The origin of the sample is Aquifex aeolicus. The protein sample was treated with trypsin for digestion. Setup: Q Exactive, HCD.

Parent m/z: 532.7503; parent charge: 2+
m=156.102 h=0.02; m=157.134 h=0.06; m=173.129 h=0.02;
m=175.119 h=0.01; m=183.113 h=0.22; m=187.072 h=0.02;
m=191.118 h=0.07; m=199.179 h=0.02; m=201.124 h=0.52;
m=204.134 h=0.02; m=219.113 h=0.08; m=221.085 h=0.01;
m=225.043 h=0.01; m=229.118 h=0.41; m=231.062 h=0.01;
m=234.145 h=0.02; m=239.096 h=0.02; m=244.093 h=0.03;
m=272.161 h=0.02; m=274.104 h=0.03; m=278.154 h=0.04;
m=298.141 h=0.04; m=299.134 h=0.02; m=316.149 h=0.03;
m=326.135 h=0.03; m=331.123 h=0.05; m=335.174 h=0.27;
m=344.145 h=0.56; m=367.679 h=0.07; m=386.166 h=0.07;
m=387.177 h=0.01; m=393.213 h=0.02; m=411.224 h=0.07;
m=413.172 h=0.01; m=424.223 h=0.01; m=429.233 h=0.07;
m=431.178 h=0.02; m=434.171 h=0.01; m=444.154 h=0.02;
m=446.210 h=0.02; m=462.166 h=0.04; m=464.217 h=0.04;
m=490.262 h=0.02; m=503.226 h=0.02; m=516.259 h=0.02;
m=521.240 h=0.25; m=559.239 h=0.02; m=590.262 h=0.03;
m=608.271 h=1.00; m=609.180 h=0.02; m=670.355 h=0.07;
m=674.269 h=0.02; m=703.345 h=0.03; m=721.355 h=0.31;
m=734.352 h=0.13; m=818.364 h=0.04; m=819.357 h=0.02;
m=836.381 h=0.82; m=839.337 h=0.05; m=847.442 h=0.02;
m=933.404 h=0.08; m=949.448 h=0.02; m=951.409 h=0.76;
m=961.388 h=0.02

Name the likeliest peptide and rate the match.
LDDISGEGMK (99%)

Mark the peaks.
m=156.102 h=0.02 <?>; m=157.134 h=0.06 <?>; m=173.129 h=0.02 <?>;
m=175.119 h=0.01 <?>; m=183.113 h=0.22 <?>; m=187.072 h=0.02 <int GE>;
m=191.118 h=0.07 <?>; m=199.179 h=0.02 <?>; m=201.124 h=0.52 <a2+>;
m=204.134 h=0.02 <?>; m=219.113 h=0.08 <?>; m=221.085 h=0.01 <?>;
m=225.043 h=0.01 <?>; m=229.118 h=0.41 <b2+>; m=231.062 h=0.01 <int DD>;
m=234.145 h=0.02 <?>; m=239.096 h=0.02 <?>; m=244.093 h=0.03 <int GEG>;
m=272.161 h=0.02 <?>; m=274.104 h=0.03 <int SGE>; m=278.154 h=0.04 <y2+>;
m=298.141 h=0.04 <?>; m=299.134 h=0.02 <?>; m=316.149 h=0.03 <a3+>;
m=326.135 h=0.03 <b3-H2O+>; m=331.123 h=0.05 <int SGEG>; m=335.174 h=0.27 <y3+>;
m=344.145 h=0.56 <b3+>; m=367.679 h=0.07 <?>; m=386.166 h=0.07 <?>;
m=387.177 h=0.01 <?>; m=393.213 h=0.02 <?>; m=411.224 h=0.07 <?>;
m=413.172 h=0.01 <?>; m=424.223 h=0.01 <?>; m=429.233 h=0.07 <?>;
m=431.178 h=0.02 <int DDIS>; m=434.171 h=0.01 <?>; m=444.154 h=0.02 <?>;
m=446.210 h=0.02 <y4-H2O+>; m=462.166 h=0.04 <?>; m=464.217 h=0.04 <y4+>;
m=490.262 h=0.02 <?>; m=503.226 h=0.02 <y5-H2O+>; m=516.259 h=0.02 <?>;
m=521.240 h=0.25 <y5+>; m=559.239 h=0.02 <?>; m=590.262 h=0.03 <y6-H2O+>;
m=608.271 h=1.00 <y6+>; m=609.180 h=0.02 <?>; m=670.355 h=0.07 <?>;
m=674.269 h=0.02 <?>; m=703.345 h=0.03 <y7-H2O+>; m=721.355 h=0.31 <y7+>;
m=734.352 h=0.13 <?>; m=818.364 h=0.04 <?>; m=819.357 h=0.02 <y8-NH3+>;
m=836.381 h=0.82 <y8+>; m=839.337 h=0.05 <?>; m=847.442 h=0.02 <?>;
m=933.404 h=0.08 <y9-H2O+>; m=949.448 h=0.02 <?>; m=951.409 h=0.76 <y9+>;
m=961.388 h=0.02 <?>

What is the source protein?
Probable transaldolase (tal, O66520), residues 133 to 142.

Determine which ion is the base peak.
m/z 608.271 is y6+: the last 6 residues (SGEGMK), charge 1+.